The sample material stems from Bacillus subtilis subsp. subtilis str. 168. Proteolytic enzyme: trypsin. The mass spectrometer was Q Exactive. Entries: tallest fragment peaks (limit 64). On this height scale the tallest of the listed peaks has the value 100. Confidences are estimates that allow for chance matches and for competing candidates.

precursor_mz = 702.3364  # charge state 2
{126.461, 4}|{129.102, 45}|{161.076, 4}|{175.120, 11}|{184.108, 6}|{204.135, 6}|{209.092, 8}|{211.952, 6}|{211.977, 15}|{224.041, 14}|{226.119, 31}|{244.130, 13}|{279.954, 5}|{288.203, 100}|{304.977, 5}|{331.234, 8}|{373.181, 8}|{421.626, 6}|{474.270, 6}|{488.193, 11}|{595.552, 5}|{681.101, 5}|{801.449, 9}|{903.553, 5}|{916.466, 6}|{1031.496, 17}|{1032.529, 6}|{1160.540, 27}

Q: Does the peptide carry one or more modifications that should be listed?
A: No reportable modification.

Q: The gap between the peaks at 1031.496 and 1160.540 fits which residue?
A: Taking the difference yields 129.044, in agreement with glutamate (E), residue mass 129.043.

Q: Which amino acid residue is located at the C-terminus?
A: That is arginine (R).

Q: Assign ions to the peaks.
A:
y2 288.20
b2-18 226.12
y10 1160.54
y9 1031.50
b2 244.13
y1 175.12
b4 488.19
y7 801.45
y8 916.47
y4 474.27

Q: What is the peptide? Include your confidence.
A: {"DKEDDVVEADIR": "firm"}

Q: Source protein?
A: Deoxyribose-phosphate aldolase (deoC, P39121), residues 99 to 110.

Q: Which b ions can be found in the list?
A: b2 and b4.

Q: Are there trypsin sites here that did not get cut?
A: The chain stayed uncut after K2, which makes 1.